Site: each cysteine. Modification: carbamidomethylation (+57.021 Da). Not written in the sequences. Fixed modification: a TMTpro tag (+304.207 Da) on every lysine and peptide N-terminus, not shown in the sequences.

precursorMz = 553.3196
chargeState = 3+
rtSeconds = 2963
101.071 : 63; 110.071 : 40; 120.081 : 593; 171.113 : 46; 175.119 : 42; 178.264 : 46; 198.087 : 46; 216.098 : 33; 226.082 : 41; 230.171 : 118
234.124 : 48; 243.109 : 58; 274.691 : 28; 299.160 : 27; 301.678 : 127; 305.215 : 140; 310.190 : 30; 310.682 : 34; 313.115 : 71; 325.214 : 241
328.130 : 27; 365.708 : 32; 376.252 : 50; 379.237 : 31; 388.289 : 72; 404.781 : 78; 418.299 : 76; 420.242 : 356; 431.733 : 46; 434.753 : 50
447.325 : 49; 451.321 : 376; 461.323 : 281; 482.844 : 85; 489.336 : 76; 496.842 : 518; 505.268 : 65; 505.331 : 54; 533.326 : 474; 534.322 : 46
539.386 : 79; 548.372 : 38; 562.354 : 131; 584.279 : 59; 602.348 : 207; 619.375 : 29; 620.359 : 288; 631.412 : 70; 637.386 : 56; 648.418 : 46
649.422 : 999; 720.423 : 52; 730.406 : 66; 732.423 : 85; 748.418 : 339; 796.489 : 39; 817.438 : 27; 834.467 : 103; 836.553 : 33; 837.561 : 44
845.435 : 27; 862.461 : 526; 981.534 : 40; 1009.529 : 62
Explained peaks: 451.321 y1, 649.422 y3, 325.214 y3^2+, 796.489 y4, 420.242 b1, 533.326 b2, 620.359 b3, 748.418 b4, 862.461 b5, 1009.529 b6, 631.412 y3-H2O, 602.348 b3-H2O, 730.406 b4-H2O, 845.435 b5-NH3, 505.331 a2, 720.423 a4, 834.467 a5, 981.534 a6, 198.087 internal SQ-H2O, 216.098 internal SQ, 243.109 internal QN, 101.071 immonium Q, 120.081 immonium F, 305.215 cleaved tag
Candidate: DISQNFPTK (99%)
Molecular formula: C62[13C]14H122N14[15N]4O22 | Precursor error: +2.3 ppm | Explained intensity: 64% | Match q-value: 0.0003 | Protein: UDP-glucose:glycoprotein glucosyltransferase 1 (Uggt1, Q6P5E4) | Neutral mass: 1656.937 Da

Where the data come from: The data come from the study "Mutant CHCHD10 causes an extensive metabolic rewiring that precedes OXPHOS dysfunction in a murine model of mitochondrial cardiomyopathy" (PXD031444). Species sampled: Mus musculus. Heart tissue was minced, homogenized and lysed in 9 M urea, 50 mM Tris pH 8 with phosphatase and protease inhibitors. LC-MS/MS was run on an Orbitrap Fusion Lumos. Conditions of this sample: material: heart. Proteins were subjected to digestion with trypsin. Spectra were acquired by HCD fragmentation; the instrument was Orbitrap Fusion Lumos.